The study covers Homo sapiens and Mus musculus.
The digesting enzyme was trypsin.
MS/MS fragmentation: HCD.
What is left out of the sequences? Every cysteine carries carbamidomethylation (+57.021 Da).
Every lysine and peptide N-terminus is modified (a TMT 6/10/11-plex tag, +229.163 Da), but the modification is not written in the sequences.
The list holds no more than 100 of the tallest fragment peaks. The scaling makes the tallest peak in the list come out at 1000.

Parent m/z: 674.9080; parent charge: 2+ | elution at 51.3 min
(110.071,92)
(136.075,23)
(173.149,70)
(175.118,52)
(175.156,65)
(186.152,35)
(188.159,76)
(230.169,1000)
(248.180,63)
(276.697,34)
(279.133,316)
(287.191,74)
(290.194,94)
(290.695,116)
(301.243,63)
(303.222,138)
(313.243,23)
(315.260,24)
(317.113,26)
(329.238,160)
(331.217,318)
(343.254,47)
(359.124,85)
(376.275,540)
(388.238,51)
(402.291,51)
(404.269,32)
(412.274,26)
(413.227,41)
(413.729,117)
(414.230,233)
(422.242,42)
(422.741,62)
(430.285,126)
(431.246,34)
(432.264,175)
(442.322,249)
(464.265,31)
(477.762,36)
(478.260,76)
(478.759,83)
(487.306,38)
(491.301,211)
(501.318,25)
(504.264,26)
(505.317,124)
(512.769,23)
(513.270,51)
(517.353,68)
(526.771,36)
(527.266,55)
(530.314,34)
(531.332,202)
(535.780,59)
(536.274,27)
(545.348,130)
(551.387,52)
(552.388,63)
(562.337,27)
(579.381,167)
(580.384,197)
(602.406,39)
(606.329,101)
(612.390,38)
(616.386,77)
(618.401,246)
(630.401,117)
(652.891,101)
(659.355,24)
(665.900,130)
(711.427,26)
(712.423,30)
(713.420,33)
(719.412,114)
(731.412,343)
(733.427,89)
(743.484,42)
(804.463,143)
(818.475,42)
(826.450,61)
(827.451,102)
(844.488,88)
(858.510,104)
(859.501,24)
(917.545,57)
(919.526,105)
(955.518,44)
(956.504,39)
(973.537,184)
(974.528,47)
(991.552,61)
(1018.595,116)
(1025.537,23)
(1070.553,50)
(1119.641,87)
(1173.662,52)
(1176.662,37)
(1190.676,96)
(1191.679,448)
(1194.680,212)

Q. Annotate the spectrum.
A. y1 +K = 376.275, y2 +D = 491.301, y3 +D = 606.329, y4 +L = 719.412, y5 +V = 818.475, y6 +T = 919.526, y7 +V = 1018.595, b1 +T = 331.217, b2 +V = 430.285, b3 +T = 531.332, b4 +V = 630.401, b5 +L = 743.484, b6 +D = 858.510, b7 +D = 973.537, b2-H2O = 412.274, b4-H2O = 612.390, a1 = 303.222, a2 = 402.291, a4 = 602.406, parent-H2O++ = 665.900, intact tag = 230.169

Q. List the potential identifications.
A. TVTVLDDK (prob. 99%)